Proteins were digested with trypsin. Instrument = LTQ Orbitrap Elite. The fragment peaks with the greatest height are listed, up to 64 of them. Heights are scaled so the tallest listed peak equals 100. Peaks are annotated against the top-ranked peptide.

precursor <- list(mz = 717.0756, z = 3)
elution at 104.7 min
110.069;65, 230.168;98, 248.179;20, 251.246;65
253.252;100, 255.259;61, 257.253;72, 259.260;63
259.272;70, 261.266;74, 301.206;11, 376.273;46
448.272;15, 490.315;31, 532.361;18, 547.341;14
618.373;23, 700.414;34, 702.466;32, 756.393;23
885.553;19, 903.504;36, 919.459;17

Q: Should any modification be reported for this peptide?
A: Yes, it carries a TMT 6/10/11-plex tag on the N-terminus and a TMT 6/10/11-plex tag on K17.

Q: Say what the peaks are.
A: 110.069 is immonium H | 230.168 is tag ion | 301.206 is b1 | 376.273 is y1 | 448.272 is b2 | 532.361 is y3 | 547.341 is b3 | 618.373 is b4 | 702.466 is y5 | 903.504 is b7

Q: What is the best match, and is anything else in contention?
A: (+229.16)-AFVAIGDHNGHVGLGVK(+229.16)
P(correct): 99%

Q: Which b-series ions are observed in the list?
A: b1, b2, b3, b4 and b7.

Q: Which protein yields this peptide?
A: Small ribosomal subunit protein uS5 (MGAL_10B072750, A0A8B6HN22), residues 170 to 186.

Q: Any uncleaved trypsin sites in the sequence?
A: Missed sites: 0.

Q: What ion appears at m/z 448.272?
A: The m/z 448.272 peak is b2, meaning the first 2 residues (AF), charge 1+.